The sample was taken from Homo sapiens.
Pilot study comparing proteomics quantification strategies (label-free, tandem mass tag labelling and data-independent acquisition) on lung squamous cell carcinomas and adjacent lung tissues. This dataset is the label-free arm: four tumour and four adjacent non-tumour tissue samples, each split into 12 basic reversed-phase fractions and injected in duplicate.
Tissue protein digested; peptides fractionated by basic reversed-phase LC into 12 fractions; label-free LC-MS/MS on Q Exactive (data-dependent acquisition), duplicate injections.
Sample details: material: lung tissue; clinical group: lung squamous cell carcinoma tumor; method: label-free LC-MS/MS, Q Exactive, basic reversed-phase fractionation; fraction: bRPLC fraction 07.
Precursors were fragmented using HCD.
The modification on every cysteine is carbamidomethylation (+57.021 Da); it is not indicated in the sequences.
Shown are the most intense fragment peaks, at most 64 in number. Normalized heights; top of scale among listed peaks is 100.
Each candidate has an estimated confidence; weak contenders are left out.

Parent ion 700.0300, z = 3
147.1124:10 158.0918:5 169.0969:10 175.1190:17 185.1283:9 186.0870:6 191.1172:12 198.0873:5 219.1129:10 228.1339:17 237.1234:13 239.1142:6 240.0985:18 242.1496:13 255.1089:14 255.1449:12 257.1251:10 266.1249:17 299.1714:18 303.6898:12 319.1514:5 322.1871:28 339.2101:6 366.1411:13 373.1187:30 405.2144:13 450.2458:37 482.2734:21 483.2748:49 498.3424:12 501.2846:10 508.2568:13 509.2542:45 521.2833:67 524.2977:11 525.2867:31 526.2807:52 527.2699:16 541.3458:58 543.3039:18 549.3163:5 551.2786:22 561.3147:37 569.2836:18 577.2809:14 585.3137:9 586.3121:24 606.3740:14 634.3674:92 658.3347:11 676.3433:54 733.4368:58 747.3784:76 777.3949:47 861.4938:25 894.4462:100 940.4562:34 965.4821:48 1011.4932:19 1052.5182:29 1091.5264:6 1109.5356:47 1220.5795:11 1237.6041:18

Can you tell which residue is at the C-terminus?
A, alanine.

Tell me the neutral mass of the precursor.
That works out to 2097.068 Da: (m/z − 1.00728) × 3.

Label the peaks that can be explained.
y2 237.1234, y4 405.2144, y5 561.3147, y6 676.3433, y7 747.3784, y8 894.4462, y9 965.4821, y10 1052.5182, y11 1109.5356, y12 1237.6041, b2 185.1283, b3 322.1871, b4 450.2458, b5 521.2833, b6 634.3674, b7 733.4368, b8 861.4938, y2-H2O 219.1129, y6-H2O 658.3347, y11-H2O 1091.5264, y12-NH3 1220.5795, a6 606.3740, internal QG-CO 158.0918, internal PA 169.0969, internal QG 186.0870, internal VQ 228.1339, internal QQ 257.1251, internal HQ 266.1249

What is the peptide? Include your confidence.
  AIHQALVQQGSAFADRPAFA | 0.99

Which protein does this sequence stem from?
Cytochrome P450 1B1 (CYP1B1, Q16678), residues 102 to 121.

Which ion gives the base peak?
The ion observed at m/z 894.4462 is y8. It represents the last 8 residues (FADRPAFA), charge 1+.

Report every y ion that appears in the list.
y2, y4, y5, y6, y7, y8, y9, y10, y11 and y12.